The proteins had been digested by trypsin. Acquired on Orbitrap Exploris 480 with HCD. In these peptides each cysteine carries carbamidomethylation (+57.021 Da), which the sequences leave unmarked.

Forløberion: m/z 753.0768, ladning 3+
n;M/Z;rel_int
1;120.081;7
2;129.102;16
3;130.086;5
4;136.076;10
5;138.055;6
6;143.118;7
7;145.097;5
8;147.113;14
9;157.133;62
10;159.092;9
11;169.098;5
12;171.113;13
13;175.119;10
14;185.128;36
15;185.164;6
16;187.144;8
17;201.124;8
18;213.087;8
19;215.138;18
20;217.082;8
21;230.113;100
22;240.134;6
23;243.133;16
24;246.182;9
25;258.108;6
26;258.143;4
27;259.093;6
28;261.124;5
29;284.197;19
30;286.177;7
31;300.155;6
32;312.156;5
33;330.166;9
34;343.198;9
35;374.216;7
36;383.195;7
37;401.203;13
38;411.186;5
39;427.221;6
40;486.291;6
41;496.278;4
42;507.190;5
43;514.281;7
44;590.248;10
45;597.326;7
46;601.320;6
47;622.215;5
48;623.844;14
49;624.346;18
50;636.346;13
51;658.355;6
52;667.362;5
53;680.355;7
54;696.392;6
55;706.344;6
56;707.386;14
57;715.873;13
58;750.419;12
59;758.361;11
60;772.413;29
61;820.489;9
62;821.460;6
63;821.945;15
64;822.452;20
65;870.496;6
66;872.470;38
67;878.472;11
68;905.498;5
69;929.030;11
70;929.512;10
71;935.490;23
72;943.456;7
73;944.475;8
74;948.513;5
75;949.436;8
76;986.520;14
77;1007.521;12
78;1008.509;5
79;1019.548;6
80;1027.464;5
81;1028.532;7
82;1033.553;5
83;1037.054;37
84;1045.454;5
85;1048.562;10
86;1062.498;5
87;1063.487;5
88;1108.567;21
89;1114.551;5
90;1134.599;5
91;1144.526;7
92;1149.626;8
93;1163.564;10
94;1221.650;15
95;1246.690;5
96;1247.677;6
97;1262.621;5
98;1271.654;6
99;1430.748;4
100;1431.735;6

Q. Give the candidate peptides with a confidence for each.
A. ALTDLTVIATASRPETQGWVK - confident, 99%

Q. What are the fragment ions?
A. 147.113 = y1 | 246.182 = y2 | 944.475 = y8 | 680.355 = y12²⁺ | 1430.748 = y13 | 715.873 = y13²⁺ | 772.413 = y14²⁺ | 821.945 = y15²⁺ | 872.470 = y16²⁺ | 929.030 = y17²⁺ | 986.520 = y18²⁺ | 1037.054 = y19²⁺ | 185.128 = b2 | 286.177 = b3 | 401.203 = b4 | 514.281 = b5 | 129.102 = y1-H2O | 130.086 = y1-NH3 | 1028.532 = y19-NH3²⁺ | 383.195 = b4-H2O | 496.278 = b5-H2O | 597.326 = b6-H2O | 696.392 = b7-H2O | 157.133 = a2 | 486.291 = a5 | 284.197 = internal VIA | 312.156 = internal LTD-H2O | 330.166 = internal LTD | 159.092 = imm. W | 822.452 = y15²⁺+i
Another precursor seems to contribute: LGSPTLDLAYVAAGR (2+, m/z 752.42): 171.113 = b2 | 175.119 = y1 | 258.143 = b3 | 374.216 = y4 | 636.346 = y6 | 707.386 = y7 | 935.490 = y9 | 1149.626 = y11